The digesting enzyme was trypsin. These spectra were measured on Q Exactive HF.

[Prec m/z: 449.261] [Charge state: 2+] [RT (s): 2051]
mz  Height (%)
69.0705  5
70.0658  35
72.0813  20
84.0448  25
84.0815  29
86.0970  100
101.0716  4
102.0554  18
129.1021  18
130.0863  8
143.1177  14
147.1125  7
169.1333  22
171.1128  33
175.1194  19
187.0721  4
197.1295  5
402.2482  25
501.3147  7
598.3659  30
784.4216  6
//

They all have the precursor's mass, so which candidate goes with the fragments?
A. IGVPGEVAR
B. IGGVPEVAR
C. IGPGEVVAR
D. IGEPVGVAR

IGEPVGVAR, listed as D. Per candidate, the matched b and y ions number 3 for A, 3 for B, 3 for C and 6 for D.

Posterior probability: 99%
Interpreted peaks: 70.07 (imm(P)), 72.08 (imm(V)), 84.04 (imm(E-H2O)), 86.10 (imm(L/I)), 102.06 (imm(E)), 143.12 (a2), 169.13 (internal-PV-CO), 171.11 (b2), 175.12 (y1), 187.07 (internal-GE), 197.13 (internal-PV), 402.25 (y4), 501.31 (y5), 598.37 (y6), 784.42 (y8)